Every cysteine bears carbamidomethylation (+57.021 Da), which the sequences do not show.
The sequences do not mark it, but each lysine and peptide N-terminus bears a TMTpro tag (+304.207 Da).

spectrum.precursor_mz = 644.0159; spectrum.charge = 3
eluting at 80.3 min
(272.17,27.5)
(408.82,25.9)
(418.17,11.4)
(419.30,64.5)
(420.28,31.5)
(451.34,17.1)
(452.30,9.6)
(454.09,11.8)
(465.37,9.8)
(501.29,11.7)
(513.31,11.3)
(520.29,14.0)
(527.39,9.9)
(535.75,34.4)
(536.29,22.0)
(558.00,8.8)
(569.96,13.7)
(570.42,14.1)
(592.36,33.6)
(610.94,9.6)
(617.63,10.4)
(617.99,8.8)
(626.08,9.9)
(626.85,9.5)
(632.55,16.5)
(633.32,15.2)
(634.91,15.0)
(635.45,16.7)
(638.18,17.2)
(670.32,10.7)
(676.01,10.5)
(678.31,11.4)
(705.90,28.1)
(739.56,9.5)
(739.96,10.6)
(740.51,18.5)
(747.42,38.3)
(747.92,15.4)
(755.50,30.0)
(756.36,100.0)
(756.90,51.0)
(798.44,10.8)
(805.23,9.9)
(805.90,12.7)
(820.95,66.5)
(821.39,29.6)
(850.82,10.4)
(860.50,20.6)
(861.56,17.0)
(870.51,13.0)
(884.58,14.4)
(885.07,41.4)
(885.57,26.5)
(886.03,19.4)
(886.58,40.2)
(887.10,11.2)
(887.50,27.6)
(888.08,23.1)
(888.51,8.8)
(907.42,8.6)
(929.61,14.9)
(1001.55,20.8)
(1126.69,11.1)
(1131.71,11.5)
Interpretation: SSISNNYLNLTFPR
How sure: 99%
Modifications: only the fixed ones
Molecular formula: C80[13C]7H137N21[15N]2O26
Share of listed intensity explained: 38%
Backbone bonds with an ion: 8 of 13
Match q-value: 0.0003
From protein: [F-actin]-monooxygenase MICAL2 (MICAL2, O94851)
Protein positions: 647-660
Species: Homo sapiens
Neutral mass: 1929.026 Da
Interpreted peaks:
272.17 → y2+
419.30 → y3+
451.34 → a2+
520.29 → y4+
535.75 → b7++
592.36 → b3+ or b8++
633.32 → y5+
638.18 → p-H2O+++
670.32 → y11++
705.90 → b10++
747.42 → y6+
756.36 → b11++
820.95 → b12-H2O++
860.50 → y7+
907.42 → b6+

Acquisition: Sample from Homo sapiens. Sample conditions: material: cultured cells; mixed conditions: mesothelioma patient-derived cell lines 7T, 8T, 13T and healthy primary control cells. Enzymatic digestion was performed using trypsin. Instrument and fragmentation method: Orbitrap Fusion Lumos, CID. MS2 resolution: low (0.5 m/z tolerance).